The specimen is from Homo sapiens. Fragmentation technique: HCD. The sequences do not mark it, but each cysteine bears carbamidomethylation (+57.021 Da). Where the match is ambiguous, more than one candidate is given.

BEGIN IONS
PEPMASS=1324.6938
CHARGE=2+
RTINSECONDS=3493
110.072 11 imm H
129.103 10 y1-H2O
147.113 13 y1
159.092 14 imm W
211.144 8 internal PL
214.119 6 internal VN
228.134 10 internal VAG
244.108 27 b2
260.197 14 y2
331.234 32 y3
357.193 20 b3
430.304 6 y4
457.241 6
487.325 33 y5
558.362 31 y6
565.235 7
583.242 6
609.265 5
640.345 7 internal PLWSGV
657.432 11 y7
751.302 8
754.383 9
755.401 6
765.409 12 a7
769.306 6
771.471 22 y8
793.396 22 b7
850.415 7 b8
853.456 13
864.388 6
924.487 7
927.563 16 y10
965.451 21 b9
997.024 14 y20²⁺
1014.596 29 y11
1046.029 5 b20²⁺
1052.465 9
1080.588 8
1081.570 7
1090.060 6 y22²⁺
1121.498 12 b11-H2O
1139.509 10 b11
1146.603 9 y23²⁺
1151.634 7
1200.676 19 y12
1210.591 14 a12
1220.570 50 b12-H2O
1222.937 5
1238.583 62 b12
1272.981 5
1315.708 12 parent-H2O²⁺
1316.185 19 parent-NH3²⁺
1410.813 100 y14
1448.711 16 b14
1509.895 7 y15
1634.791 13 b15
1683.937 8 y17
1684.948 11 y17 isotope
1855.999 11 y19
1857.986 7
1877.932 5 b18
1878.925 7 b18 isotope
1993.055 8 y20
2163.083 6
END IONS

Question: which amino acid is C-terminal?
K, lysine.

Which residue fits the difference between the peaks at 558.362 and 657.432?
gap=99.070; residue=valine (V); residue mass=99.068

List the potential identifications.
GWIIGEHGDSSVPLWSGVNVAGVALK, 99%

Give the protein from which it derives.
L-lactate dehydrogenase C chain (LDHC, P07864), residues 187 to 212.